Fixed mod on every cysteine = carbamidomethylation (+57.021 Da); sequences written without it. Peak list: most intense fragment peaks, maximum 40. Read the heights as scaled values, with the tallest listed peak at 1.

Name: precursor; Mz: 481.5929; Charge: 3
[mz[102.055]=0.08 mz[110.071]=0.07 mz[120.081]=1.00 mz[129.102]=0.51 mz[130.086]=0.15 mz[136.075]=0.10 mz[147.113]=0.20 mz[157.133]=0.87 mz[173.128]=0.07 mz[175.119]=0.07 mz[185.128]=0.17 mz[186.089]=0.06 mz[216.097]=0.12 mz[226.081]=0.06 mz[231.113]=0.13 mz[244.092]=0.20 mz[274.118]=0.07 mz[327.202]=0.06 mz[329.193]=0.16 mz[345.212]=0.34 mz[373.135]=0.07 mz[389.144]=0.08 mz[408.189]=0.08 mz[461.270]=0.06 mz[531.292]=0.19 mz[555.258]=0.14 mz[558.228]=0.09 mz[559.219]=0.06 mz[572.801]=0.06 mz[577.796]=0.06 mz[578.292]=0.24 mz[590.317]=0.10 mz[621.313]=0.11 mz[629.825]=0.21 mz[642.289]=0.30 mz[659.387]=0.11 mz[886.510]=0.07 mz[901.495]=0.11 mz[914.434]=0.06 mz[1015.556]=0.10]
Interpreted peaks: y1 +K (147.113), y3 +PT (345.212), y4 +W (531.292), y5 +K (659.387), y7 +NI (886.510), y8 +E (1015.556), y9 2+ +E (572.801), y10 2+ +N (629.825), b2 +AL (185.128), y1-H2O (129.102), y1-NH3 (130.086), y3-H2O (327.202), y10-NH3 2+ (621.313), a2 (157.133), NEE internal (373.135), E immonium (102.055)
Candidate sequences: {"ALNEENIKWPTK": 0.99}
PTMs: none
Elemental formula: C65H103N17O20
Calculated monoisotopic mass: 1441.7565 Da
Precursor mass error: +0.2 ppm

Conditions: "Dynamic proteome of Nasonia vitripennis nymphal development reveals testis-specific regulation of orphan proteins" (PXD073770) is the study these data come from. Sample organism: Nasonia vitripennis. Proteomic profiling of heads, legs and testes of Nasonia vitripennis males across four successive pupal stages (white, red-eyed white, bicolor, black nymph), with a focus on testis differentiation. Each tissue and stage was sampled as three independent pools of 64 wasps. Digestion protease: trypsin. Instrument of acquisition: Q Exactive HF.